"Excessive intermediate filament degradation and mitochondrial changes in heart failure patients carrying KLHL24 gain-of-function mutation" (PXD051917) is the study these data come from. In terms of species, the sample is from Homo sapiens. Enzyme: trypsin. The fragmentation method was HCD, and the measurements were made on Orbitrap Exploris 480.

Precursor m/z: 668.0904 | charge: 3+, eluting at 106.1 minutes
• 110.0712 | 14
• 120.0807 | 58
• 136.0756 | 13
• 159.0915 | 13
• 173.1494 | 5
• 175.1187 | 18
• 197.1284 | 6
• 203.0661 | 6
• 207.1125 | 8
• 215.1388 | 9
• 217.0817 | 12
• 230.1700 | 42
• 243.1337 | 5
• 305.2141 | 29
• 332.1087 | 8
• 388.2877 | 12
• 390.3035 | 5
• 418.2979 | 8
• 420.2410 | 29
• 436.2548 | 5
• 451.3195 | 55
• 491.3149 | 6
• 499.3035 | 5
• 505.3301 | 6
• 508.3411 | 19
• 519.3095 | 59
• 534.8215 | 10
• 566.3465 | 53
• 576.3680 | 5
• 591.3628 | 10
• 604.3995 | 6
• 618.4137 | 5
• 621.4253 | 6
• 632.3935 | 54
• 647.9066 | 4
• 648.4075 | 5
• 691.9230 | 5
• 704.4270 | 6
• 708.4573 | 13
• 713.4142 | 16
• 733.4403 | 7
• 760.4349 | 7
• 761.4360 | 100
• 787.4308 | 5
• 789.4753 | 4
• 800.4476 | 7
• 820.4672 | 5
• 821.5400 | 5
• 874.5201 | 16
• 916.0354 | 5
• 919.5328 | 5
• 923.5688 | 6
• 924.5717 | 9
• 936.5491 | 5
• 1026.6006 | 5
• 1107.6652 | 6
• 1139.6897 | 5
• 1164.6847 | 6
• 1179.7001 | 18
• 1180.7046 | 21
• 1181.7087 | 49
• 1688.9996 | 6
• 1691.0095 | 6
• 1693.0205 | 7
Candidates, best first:
1. (+304.21)-MK(+304.21)EALLSIGK(+304.21) (0.99)
Elemental formula: C72[13C]21H163N15[15N]6O23S
Calculated monoisotopic mass: 2001.2478 Da
Precursor mass error: +0.8 ppm
Matched intensity: 19%
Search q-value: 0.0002
Peak identities: cleaved tag 305.2141, b1+ 436.2548, y1+ 451.3195, y2-NH3+ 491.3149, b3++ 499.3035, y2+ 508.3411, b4++ 534.8215, b5++ 591.3628, y3-NH3+ 604.3995, y3+ 621.4253, b6++ 647.9066, b6++ 13C 648.4075, y4+ 708.4573, y5+ 821.5400, b5-NH3+ 1164.6847
Likely also present: (+304.21)-IVTGNFILR (2+, m/z 668.92): y1+ 175.1187, b3+ 618.4137, b5+ 789.4753, y7+ 820.4672, y8+ 919.5328, b6+ 936.5491